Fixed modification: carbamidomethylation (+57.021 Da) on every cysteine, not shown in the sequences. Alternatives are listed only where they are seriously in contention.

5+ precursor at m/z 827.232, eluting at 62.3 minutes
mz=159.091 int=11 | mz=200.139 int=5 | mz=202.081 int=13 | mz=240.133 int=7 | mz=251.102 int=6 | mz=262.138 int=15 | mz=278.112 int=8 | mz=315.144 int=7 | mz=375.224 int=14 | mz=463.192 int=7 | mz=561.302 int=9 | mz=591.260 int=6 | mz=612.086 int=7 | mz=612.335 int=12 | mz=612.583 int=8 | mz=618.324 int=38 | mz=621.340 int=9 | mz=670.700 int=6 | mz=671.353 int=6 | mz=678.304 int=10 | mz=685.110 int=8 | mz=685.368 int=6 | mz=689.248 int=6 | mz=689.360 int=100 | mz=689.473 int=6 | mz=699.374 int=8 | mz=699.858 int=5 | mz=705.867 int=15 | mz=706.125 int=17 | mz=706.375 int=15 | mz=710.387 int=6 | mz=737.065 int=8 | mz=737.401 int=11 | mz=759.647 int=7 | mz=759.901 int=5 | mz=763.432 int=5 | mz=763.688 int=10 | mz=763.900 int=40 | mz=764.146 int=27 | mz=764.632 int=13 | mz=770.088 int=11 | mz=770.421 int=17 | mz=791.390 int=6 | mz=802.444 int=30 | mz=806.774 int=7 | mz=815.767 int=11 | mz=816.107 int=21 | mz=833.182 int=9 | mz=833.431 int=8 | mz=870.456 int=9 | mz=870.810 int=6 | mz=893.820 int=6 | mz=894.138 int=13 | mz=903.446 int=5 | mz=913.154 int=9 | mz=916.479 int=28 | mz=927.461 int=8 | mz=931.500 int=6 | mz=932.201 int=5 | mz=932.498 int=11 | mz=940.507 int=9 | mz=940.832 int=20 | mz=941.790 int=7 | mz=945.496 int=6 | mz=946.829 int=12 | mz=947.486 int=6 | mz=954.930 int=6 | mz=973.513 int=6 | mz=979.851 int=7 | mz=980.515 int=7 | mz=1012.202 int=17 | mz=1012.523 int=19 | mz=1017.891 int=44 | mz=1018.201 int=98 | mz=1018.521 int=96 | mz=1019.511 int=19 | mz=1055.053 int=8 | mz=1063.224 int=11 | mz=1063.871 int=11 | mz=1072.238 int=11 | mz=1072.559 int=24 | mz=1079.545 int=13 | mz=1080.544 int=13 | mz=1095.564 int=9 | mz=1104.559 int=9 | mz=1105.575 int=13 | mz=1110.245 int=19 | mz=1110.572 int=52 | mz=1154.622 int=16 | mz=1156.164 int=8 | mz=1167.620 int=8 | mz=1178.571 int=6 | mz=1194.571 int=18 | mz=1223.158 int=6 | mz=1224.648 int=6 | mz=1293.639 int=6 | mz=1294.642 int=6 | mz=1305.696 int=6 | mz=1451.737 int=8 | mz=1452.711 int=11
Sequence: SNNFQKPKPTKGKAEAHFSLVHYAGTVDYNIAGWLDK (very likely, 90%)
Modified residues: none | Elemental formula: C189H283N51O54 | Matched intensity: 33% | Bonds covered: 16 of 36 | Protein match: Myosin, heavy polypeptide 13, skeletal muscle (Myh13, B1AR69) | Location: 562-598 | Organism: Mus musculus | Precursor neutral mass: 4131.124 Da | Order not fixed by the main ion series: S1-N2, N3-F4, K6-H17, F18-Y23, G25-T26, D36-K37
Peak identities:
- 262.14: y2
- 375.22: y3
- 561.30: y4
- 618.32: y5
- 689.36: y6
- 802.44: y7
- 916.48: y8
- 1079.55: y9
- 1194.57: y10
- 1293.64: y11
- 1451.74: y13
- 202.08: b2
- 463.19: b4
- 591.26: b5
- 932.50: b17++
- 1305.70: b23++
- 1018.52: b28+++
- 671.35: y6-H2O
- 1294.64: y23-H2O++
- 927.46: b8-NH3
- 315.14: int. AGW
- 159.09: imm W
- 1080.54: y9 isotope

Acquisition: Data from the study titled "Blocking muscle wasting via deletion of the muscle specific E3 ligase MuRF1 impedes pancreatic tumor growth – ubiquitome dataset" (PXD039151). The sample originates from Mus musculus. Sample details: material: tibialis anterior muscle (pooled); extract: diGly (K-ε-GG) ubiquitin remnant peptide enrichment. Protease: trypsin. Instrument = Orbitrap Fusion Lumos; fragmentation = HCD.